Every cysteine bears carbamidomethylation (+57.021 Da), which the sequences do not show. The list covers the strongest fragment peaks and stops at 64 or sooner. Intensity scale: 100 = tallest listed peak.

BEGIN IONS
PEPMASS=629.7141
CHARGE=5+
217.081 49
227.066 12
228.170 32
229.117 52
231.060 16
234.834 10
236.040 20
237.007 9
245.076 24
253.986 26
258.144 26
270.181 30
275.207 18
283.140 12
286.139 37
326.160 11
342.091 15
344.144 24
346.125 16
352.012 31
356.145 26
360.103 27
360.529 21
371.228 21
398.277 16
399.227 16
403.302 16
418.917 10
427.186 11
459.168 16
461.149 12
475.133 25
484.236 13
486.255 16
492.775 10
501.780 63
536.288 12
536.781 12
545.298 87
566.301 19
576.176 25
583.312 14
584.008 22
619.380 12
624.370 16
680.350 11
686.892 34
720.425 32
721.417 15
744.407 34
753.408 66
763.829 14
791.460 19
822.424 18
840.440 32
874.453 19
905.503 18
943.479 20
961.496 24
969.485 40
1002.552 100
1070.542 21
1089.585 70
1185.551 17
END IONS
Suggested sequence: GIVKPEESETDEDDLDLGISPNATSEKKK 0.99
Mods: none
Chemical formula: C132H218N34O54
Share of listed intensity explained: 78%
Cleavages seen: 18 of 28
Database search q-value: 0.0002
Annotation:
275.207  y2
403.302  y3
619.380  y5
720.425  y6
791.460  y7
905.503  y8
1002.552  y9
501.780  y9²⁺
1089.585  y10
545.298  y10²⁺
686.892  y13²⁺
744.407  y14²⁺
270.181  b3
398.277  b4
624.370  b6
753.408  b7
840.440  b8
969.485  b9
1070.542  b10
1185.551  b11
492.775  y9-H2O²⁺
536.288  y10-H2O²⁺
536.781  y10-NH3²⁺
822.424  b8-H2O
763.829  b14-H2O²⁺
217.081  internal ES
227.066  internal DE-H2O
228.170  internal VK
229.117  internal DL
231.060  internal DD
245.076  internal DE
258.144  internal EK
283.140  internal PNA
286.139  internal DLG
342.091  internal DED-H2O
344.144  internal DDL
346.125  internal EES
356.145  internal PEE
360.103  internal DED
371.228  internal LGIS
459.168  internal DDLD
461.149  internal TDED
475.133  internal DEDD
484.236  internal KPEE

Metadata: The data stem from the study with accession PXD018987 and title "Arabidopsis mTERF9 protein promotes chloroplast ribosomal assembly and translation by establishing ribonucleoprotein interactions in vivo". Biological source: Arabidopsis thaliana. Digestion was done with trypsin. Acquisition was done on Q Exactive.